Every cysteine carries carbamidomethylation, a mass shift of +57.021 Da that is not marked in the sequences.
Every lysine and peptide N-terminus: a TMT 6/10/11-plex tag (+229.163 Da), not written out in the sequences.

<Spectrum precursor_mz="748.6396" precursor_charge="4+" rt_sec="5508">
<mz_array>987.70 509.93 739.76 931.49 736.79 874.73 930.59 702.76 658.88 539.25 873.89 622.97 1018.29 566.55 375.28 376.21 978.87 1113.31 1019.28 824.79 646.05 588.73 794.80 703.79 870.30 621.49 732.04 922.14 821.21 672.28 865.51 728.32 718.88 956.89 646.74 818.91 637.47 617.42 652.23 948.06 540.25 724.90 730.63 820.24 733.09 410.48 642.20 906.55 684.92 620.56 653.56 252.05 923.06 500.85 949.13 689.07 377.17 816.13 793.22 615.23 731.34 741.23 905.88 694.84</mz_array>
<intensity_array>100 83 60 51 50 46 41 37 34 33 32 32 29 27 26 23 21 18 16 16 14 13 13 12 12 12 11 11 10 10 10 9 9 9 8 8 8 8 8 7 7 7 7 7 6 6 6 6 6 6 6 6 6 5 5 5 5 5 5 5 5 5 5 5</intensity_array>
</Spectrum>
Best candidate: MENQSENNDIDEVIIPTAPLYK 99%
Formula: C125[13C]8H213N29[15N]2O44S
Taxon: Mus musculus
Measured neutral mass: 2990.529 Da
Marked peaks: 375.28 y(4)++ | 509.93 y(7)++ | 539.25 y(2) | 540.25 y(2) 13C | 566.55 y(8)++ | 588.73 b(8)++ | 622.97 y(9)++ | 652.23 y(3) | 672.28 y(10)++ | 702.76 b(10)++ | 731.34 y(4)-H2O | 736.79 y(11)++ | 794.80 y(12)++ | 824.79 b(12)++ | 865.51 b(13)-H2O++ | 874.73 b(13)++ | 922.14 b(14)-H2O++ | 987.70 b(15)++

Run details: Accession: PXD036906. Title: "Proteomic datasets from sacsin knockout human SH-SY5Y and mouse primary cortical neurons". Derived from Mus musculus. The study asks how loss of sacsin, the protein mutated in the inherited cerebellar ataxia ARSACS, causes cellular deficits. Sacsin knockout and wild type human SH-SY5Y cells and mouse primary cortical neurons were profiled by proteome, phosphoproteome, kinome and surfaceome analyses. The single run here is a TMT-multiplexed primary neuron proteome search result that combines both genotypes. Digestion protease: trypsin. Ions fragmented via CID. The fragment scans are low resolution (about ±0.5 m/z).